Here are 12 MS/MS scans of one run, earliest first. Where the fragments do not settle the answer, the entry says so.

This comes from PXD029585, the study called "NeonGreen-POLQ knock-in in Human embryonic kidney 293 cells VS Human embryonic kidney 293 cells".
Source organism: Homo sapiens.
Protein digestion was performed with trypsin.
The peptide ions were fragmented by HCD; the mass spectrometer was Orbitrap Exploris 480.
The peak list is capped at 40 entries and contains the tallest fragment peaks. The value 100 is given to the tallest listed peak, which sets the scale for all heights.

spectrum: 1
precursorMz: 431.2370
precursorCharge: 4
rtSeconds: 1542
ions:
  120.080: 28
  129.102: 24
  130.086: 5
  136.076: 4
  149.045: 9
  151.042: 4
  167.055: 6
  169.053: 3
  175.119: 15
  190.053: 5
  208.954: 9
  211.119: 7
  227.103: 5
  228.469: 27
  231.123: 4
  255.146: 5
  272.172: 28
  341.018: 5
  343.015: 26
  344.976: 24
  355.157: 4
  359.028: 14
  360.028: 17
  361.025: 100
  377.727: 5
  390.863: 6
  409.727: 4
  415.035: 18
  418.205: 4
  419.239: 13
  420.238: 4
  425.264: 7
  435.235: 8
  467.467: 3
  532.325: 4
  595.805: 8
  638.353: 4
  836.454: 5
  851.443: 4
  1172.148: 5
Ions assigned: {"120.080": "immonium F", "175.119": "y1", "211.119": "b2-NH3", "255.146": "y2-NH3", "272.172": "y2", "409.727": "b7-H2O²⁺", "419.239": "y3", "435.235": "b11³⁺", "532.325": "y4", "595.805": "b10²⁺", "836.454": "b7"}
Possible sequences:
  ARPVM[Oxidation]KHPEQIFPR (prob. 90%)
Elemental formula: C77H124N24O19S | Theoretical neutral mass: 1720.9195 Da | Precursor error: -0.4 ppm | Measured neutral mass: 1720.919 Da

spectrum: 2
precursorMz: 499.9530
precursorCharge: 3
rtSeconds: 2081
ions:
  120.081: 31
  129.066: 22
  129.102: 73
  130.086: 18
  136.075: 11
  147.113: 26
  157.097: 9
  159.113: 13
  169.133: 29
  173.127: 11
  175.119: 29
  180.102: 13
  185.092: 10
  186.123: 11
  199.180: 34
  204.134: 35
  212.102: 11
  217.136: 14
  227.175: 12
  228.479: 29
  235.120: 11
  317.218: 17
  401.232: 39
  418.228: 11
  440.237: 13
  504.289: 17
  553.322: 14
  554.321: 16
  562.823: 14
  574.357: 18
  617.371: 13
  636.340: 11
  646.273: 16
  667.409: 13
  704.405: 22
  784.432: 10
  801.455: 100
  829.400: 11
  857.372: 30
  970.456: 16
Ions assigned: {"129.102": "y1-H2O", "130.086": "y1-NH3", "147.113": "y1", "159.113": "y3²⁺", "186.123": "y2-H2O", "199.180": "a2", "204.134": "y2", "227.175": "b2", "317.218": "y3", "504.289": "b5-CH4SO", "562.823": "y11²⁺", "574.357": "y6", "636.340": "y12²⁺"}
Possible sequences:
  LLM[Oxidation]HGKEVGSIIGK (prob. 90%)
Elemental formula: C66H116N18O19S | Theoretical neutral mass: 1496.8385 Da | Precursor error: -0.9 ppm | Measured neutral mass: 1496.837 Da

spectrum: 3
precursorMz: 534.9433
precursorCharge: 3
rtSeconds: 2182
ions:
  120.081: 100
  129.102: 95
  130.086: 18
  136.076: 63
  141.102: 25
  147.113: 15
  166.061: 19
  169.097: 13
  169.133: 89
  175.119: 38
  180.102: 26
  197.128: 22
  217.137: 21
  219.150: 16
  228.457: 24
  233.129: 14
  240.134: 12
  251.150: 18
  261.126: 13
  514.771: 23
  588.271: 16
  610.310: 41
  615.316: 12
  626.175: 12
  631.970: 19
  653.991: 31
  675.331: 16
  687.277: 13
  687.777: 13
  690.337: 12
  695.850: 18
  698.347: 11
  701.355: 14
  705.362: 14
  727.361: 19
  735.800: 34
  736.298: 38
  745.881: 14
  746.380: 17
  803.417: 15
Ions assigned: {"175.119": "y1", "197.128": "b2-CH4SO", "233.129": "a2", "261.126": "b2", "514.771": "y8²⁺", "803.417": "y6"}
Possible sequences:
  LM[Oxidation]ISNPQEKEIER (prob. 90%)
Elemental formula: C67H115N19O24S | Theoretical neutral mass: 1601.8083 Da | Precursor error: -0.1 ppm | Measured neutral mass: 1601.808 Da

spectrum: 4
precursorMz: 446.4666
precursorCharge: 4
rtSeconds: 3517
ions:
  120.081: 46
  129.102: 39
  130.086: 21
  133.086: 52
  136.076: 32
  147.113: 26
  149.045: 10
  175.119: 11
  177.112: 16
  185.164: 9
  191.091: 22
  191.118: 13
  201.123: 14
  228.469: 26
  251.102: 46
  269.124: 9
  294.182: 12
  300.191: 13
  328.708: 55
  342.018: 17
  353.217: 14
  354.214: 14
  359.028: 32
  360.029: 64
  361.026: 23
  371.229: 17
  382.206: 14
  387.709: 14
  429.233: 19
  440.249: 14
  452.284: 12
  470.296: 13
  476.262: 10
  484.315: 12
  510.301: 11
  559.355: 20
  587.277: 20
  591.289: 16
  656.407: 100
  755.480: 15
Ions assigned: {"120.081": "immonium F", "129.102": "y1-H2O", "130.086": "y1-NH3", "136.076": "immonium Y", "147.113": "y1", "251.102": "a2", "300.191": "y3-NH3", "387.709": "y7²⁺", "587.277": "y10²⁺"}
Possible sequences:
  DYAFIHFDERDGAVK (prob. 60%)
Measured neutral mass: 1781.837 Da
Probable co-eluting peptide: LGLSLVVPGGGIKK [z=3] - b4 371.229, b5 484.315, y6 559.355, y7 656.407, y8 755.480

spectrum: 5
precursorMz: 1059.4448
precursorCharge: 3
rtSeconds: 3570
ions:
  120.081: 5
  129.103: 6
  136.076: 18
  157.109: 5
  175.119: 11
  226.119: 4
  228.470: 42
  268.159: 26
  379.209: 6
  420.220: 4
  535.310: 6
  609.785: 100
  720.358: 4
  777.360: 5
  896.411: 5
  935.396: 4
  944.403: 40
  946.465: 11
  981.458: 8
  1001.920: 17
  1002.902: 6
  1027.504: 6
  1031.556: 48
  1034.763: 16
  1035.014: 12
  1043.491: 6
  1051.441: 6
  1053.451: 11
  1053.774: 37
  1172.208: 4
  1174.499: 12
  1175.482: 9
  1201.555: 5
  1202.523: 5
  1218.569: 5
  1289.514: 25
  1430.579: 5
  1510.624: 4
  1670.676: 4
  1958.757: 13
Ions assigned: {"120.081": "immonium F", "136.076": "immonium Y", "157.109": "y1-H2O", "175.119": "y1", "268.159": "y4²⁺", "379.209": "y3", "535.310": "y4", "609.785": "y11²⁺", "777.360": "y7-NH3", "896.411": "b10", "935.396": "y17-H2O²⁺", "944.403": "y17²⁺", "981.458": "y9-NH3", "1001.920": "y18²⁺", "1053.451": "precursor-H2O³⁺", "1053.774": "precursor-NH3³⁺", "1174.499": "b12", "1201.555": "y11-NH3", "1218.569": "y11", "1289.514": "b13", "1510.624": "y29²⁺", "1958.757": "b19"}
Possible sequences:
  RGAYGGGYGGYDDYGGYNDGYGFGSDRFGR (prob. 90%)
Elemental formula: C140H182N40O47 | Theoretical neutral mass: 3175.3081 Da | Precursor error: +1.4 ppm | Measured neutral mass: 3175.313 Da

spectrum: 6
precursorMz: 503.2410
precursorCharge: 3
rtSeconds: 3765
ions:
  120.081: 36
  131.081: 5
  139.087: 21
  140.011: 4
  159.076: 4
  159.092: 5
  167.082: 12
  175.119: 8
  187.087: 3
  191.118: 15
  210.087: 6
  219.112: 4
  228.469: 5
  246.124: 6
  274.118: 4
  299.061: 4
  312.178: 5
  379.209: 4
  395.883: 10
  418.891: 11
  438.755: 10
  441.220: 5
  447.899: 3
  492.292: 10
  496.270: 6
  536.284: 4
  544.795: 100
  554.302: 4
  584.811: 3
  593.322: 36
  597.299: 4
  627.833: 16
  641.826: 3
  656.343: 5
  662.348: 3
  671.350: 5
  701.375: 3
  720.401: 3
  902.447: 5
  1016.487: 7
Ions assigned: {"120.081": "immonium F", "159.092": "immonium W", "175.119": "y1", "191.118": "a2", "219.112": "b2", "312.178": "y2", "441.220": "y3", "554.302": "y4", "701.375": "y5", "902.447": "y7", "1016.487": "y8"}
Possible sequences:
  AFSWNSNFLEHR (prob. 99%)
Elemental formula: C69H94N20O19 | Theoretical neutral mass: 1506.7004 Da | Precursor error: +0.5 ppm | Measured neutral mass: 1506.701 Da

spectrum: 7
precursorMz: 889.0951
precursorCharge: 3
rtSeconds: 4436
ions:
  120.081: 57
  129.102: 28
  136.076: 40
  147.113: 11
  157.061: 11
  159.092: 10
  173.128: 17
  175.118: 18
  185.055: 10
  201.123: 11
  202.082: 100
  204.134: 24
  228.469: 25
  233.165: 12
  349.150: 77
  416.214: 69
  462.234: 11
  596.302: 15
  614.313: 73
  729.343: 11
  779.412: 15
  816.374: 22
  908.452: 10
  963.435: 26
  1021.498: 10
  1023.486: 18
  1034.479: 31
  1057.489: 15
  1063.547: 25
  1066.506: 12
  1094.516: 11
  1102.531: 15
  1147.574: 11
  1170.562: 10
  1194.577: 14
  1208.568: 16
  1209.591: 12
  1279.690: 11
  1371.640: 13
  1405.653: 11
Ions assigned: {"120.081": "immonium F", "129.102": "y1-H2O", "136.076": "immonium Y", "147.113": "y1", "173.128": "internal LS-CO", "185.055": "b2-NH3", "201.123": "internal LS", "202.082": "b2", "204.134": "y2", "349.150": "b3", "416.214": "y4", "462.234": "b4", "596.302": "y6-H2O", "614.313": "y6", "729.343": "y7", "816.374": "y8", "963.435": "y9", "1034.479": "y10", "1066.506": "b19-NH3²⁺", "1102.531": "y20²⁺", "1147.574": "y11", "1405.653": "y13"}
Possible sequences:
  SNFIYGSYLSKEEIAFSDPTPDGK (prob. 99%)
Elemental formula: C121H177N27O41 | Theoretical neutral mass: 2664.2595 Da | Precursor error: +1.5 ppm | Measured neutral mass: 2664.263 Da

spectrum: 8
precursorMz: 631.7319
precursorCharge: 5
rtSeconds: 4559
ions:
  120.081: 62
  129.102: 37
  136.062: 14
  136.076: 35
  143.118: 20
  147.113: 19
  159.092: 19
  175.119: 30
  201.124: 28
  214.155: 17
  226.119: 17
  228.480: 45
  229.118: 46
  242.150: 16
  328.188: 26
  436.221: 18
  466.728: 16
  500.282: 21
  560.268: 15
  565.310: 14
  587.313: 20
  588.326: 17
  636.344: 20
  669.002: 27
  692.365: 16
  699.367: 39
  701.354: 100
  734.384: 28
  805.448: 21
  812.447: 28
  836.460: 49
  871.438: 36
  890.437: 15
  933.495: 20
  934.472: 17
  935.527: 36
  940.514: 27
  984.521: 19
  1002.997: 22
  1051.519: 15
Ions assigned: {"120.081": "immonium F", "159.092": "immonium W", "175.119": "y1", "201.124": "internal ID-CO", "214.155": "internal QI-CO", "226.119": "b2-H2O", "229.118": "internal ID", "242.150": "internal QI", "328.188": "internal DVI", "436.221": "y7²⁺", "500.282": "y4", "587.313": "y5", "669.002": "y16³⁺", "699.367": "b6", "701.354": "y17³⁺", "734.384": "y6", "812.447": "b7", "871.438": "y7", "890.437": "y14²⁺", "940.514": "b8", "984.521": "y8", "1002.997": "y16²⁺", "1051.519": "y17²⁺"}
Possible sequences:
  KDVIDQIQIPPQTEEIHWLHFSPVER (prob. 90%)
Elemental formula: C144H220N38O42 | Theoretical neutral mass: 3153.6247 Da | Precursor error: -0.5 ppm | Measured neutral mass: 3153.623 Da

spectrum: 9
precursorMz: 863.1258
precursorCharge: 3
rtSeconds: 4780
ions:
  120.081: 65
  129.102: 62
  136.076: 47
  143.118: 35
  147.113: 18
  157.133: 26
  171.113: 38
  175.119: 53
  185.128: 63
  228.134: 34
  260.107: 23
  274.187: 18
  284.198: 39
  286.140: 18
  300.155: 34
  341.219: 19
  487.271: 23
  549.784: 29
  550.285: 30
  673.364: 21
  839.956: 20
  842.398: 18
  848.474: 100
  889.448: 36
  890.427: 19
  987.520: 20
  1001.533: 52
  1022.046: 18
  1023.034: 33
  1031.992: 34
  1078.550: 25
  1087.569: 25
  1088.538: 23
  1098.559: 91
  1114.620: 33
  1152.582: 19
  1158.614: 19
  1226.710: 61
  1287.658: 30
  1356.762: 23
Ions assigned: {"136.076": "immonium Y", "143.118": "internal AV-CO", "157.133": "a2", "171.113": "internal AV", "175.119": "y1", "185.128": "b2", "228.134": "internal IN", "260.107": "internal MQ", "284.198": "b3", "673.364": "y5", "839.956": "y14-NH3²⁺", "848.474": "y14²⁺", "987.520": "y16²⁺", "1001.533": "y8", "1023.034": "y17²⁺", "1078.550": "y18-NH3²⁺", "1114.620": "y9", "1152.582": "y19²⁺", "1356.762": "y11"}
Possible sequences:
  LAVMQAYDPEINKLNTILQEQR (prob. 90%)
Elemental formula: C113H187N31O36S | Theoretical neutral mass: 2586.3476 Da | Precursor error: +3.1 ppm | Measured neutral mass: 2586.356 Da

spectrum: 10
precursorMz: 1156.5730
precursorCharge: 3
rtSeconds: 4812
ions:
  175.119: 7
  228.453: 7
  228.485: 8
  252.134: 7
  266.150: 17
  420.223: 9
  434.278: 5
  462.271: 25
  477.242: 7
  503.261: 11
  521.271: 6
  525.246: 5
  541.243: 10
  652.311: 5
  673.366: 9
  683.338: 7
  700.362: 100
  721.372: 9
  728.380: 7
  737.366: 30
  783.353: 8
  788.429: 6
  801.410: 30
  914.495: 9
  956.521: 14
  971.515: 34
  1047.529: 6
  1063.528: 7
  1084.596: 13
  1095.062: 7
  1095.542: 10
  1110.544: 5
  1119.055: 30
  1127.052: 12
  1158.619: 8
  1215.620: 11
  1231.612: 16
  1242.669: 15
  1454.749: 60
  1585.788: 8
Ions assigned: {"175.119": "y1", "252.134": "internal PPG", "266.150": "internal PPA", "420.223": "internal PAPPG", "462.271": "internal PPAPV", "477.242": "b6-CH4SO", "521.271": "internal PPGPAT", "541.243": "b6", "673.366": "b8-CH4SO", "683.338": "y6-NH3", "700.362": "y6", "737.366": "b8", "801.410": "y7", "914.495": "y8", "971.515": "y9", "1063.528": "b12", "1084.596": "y10", "1110.544": "y22-NH3²⁺", "1119.055": "y22²⁺", "1231.612": "b14", "1242.669": "y12", "1454.749": "y14", "1585.788": "y15"}
Possible sequences:
  GAM[Oxidation]PPAPVPAGTPAPPGPATMMPDGTLGLTPPTTER (prob. 75%)
  GAMPPAPVPAGTPAPPGPATM[Oxidation]MPDGTLGLTPPTTER (prob. 15%)
The fragments leave the site open.
Measured neutral mass: 3466.697 Da

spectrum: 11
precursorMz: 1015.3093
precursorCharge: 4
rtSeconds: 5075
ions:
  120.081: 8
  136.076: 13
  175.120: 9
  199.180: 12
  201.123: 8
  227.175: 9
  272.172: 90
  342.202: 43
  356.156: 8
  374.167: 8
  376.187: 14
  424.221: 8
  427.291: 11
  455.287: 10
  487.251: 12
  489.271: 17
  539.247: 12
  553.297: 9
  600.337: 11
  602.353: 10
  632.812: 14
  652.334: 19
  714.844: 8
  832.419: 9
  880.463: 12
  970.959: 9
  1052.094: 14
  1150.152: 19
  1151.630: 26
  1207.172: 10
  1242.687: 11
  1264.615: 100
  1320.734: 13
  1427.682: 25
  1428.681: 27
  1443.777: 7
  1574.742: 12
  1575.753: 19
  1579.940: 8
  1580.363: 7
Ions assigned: {"136.076": "immonium Y", "175.120": "y1", "272.172": "y2", "356.156": "b4-H2O", "374.167": "b4", "427.291": "internal SLLL", "487.251": "b5", "600.337": "b6", "1052.094": "y19²⁺", "1150.152": "y21²⁺", "1151.630": "y10", "1207.172": "y22²⁺", "1242.687": "y23²⁺", "1320.734": "y25²⁺"}
Possible sequences:
  NSTALISTIPGTYVGVANPVPASLLLNKDPNLGLNRDPR (prob. 90%)
Elemental formula: C179H297N51O56 | Theoretical neutral mass: 4057.1960 Da | Precursor error: +3.0 ppm | Measured neutral mass: 4057.208 Da

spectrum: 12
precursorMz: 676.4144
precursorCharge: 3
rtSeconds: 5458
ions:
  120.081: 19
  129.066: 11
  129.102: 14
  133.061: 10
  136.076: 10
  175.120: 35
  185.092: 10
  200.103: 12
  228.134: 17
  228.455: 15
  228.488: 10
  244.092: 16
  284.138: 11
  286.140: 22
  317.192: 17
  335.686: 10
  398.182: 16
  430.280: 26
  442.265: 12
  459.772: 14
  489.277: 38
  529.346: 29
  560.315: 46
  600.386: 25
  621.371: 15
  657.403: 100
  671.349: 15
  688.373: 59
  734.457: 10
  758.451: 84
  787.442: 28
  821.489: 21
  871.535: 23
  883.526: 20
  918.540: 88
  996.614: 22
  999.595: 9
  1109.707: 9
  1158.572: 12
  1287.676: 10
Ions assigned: {"129.102": "b2²⁺", "136.076": "immonium Y", "175.120": "y1", "442.265": "b8²⁺", "459.772": "y8²⁺", "621.371": "y5", "734.457": "y6", "821.489": "y7", "883.526": "b8", "918.540": "y8", "996.614": "b9", "1109.707": "b10"}
Possible sequences:
  KKDVILADLLPSLAVYLR (prob. 90%)
Elemental formula: C95H163N23O25 | Theoretical neutral mass: 2026.2190 Da | Precursor error: +1.1 ppm | Measured neutral mass: 2026.221 Da
Probable co-eluting peptide: EDPWNSITSGALTGAVLAAR [z=3] - y3 317.192, y4 430.280, y5 529.346, y6 600.386, y7 657.403, y8 758.451, y9 871.535, y11 999.595